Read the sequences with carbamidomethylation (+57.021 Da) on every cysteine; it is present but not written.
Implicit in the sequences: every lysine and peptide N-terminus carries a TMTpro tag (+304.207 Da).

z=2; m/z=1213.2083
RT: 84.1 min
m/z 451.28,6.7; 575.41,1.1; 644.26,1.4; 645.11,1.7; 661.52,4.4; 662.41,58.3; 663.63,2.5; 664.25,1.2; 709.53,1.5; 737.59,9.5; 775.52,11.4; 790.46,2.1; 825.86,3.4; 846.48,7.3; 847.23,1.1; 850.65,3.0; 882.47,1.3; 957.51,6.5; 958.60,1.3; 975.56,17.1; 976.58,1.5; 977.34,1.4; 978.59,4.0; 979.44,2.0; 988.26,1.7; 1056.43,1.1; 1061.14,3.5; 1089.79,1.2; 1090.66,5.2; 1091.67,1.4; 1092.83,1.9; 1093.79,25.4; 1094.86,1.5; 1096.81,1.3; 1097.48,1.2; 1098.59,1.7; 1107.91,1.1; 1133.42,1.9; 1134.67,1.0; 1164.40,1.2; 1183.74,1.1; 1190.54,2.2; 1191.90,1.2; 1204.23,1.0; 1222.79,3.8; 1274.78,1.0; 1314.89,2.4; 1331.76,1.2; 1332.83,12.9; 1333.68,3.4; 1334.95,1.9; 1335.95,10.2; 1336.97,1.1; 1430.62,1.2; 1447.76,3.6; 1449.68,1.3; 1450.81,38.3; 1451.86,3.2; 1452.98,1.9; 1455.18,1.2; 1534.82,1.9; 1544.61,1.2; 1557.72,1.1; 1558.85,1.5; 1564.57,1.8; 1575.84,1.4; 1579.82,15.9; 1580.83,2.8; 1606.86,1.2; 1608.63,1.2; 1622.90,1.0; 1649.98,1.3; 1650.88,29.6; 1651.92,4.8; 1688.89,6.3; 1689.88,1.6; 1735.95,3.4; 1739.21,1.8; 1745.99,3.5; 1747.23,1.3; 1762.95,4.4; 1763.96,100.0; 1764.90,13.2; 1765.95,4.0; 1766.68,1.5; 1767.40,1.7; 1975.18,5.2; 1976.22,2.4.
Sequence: KLQDEIDEALPNK
How sure: 99%
PTMs: only the fixed ones
Elemental formula: C89[13C]21H184N20[15N]6O33
Calculated monoisotopic mass: 2424.4046 Da
Cleavages seen: 11 of 12
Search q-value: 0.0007
Source protein: Cytochrome P450 3A11 (Cyp3a11, Q64459)
Species: Mus musculus
Peak annotations:
m/z 451.28: y1
m/z 662.41: y3
m/z 775.52: y4
m/z 846.48: y5
m/z 975.56: y6
m/z 1090.66: y7
m/z 1332.83: y9
m/z 1447.76: y10
m/z 1688.89: y12
m/z 737.59: b1
m/z 850.65: b2
m/z 978.59: b3
m/z 1093.79: b4
m/z 1222.79: b5
m/z 1335.95: b6
m/z 1450.81: b7
m/z 1579.82: b8
m/z 790.46: b8++
m/z 1650.88: b9
m/z 1763.96: b10
m/z 1975.18: b12
m/z 957.51: y6-H2O
m/z 1745.99: b10-H2O
m/z 1735.95: a10
m/z 976.58: y6 M+1
m/z 979.44: b3 M+1
m/z 1091.67: y7 M+1
m/z 1094.86: b4 M+1
m/z 1333.68: y9 M+1
m/z 1336.97: b6 M+1
m/z 1451.86: b7 M+1
m/z 1580.83: b8 M+1
m/z 1651.92: b9 M+1
m/z 1689.88: y12 M+1
m/z 1764.90: b10 M+1
m/z 1976.22: b12 M+1

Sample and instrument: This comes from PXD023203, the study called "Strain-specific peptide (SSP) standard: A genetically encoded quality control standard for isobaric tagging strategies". The sample analysed here came from Mus musculus. Conditions of this sample: material: liver; mixed channels: liver from 8 mouse strains (129S1/SvImJ, A/J, C57BL/6J, CAST/EiJ, NOD/ShiLtJ, NZO/HlLtJ, PWK/PhJ, WSB/EiJ). Digestion enzyme: trypsin. These are CID spectra acquired on Orbitrap Eclipse. Low-resolution MS/MS; allow 0.5 m/z on fragment masses.